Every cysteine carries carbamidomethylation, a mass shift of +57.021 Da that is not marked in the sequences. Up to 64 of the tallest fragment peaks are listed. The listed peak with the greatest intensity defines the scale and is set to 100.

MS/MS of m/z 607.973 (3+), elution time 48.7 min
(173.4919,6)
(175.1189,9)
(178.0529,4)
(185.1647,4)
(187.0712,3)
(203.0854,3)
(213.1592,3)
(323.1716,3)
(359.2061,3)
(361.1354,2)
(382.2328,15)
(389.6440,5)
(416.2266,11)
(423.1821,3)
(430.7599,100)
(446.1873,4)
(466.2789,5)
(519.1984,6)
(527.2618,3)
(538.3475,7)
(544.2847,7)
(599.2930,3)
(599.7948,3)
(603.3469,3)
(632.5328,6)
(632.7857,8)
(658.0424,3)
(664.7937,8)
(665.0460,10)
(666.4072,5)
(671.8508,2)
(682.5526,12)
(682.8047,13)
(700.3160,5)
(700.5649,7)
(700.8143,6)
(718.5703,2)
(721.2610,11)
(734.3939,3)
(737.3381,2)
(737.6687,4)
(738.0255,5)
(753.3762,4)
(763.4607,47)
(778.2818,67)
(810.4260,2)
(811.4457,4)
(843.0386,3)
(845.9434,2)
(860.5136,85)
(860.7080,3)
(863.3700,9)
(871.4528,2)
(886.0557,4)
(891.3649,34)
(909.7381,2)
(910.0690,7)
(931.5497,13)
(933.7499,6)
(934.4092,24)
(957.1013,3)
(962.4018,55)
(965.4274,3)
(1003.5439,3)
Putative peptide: RCSDSDGLAPPQHLIR (99%)
PTMs: only the fixed ones
Formula: C75H124N26O25S
Matched intensity: 71%
Backbone bonds with an ion: 9 of 15
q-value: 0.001
Protein match: Cellular tumor antigen p53 (TP53, P04637)
Measured neutral mass: 1820.897 Da
Specificity: one end was not made by the enzyme
Stretches of unproven order: R1-D4, S5-D6, H13-I15
Fragment annotation: 175.12 y(1), 538.35 y(4), 666.41 y(5), 763.46 y(6), 382.23 y(6)(2+), 860.51 y(7), 430.76 y(7)(2+), 931.55 y(8), 466.28 y(8)(2+), 519.20 b(4), 721.26 b(6), 361.14 b(6)(2+), 778.28 b(7), 389.64 b(7)(2+), 891.36 b(8), 446.19 b(8)(2+), 962.40 b(9), 863.37 a(8), 934.41 a(9), 323.17 internal-PPQ

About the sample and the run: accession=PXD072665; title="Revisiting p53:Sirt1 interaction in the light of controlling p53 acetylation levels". The sample derives from Homo sapiens. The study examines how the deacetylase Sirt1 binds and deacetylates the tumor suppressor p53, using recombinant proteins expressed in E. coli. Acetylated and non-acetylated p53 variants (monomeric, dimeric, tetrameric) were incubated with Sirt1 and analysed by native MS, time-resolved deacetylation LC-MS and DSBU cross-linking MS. Experimental condition: material: recombinant acetylated p53 with Sirt1; genotype: p53 wild type (tetrameric), acetylated by p300; treatment: Sirt1 deacetylation with NAD+; time: 0 min after Sirt1 addition; extract: ArgC digest. The technique used to fragment the peptides was HCD.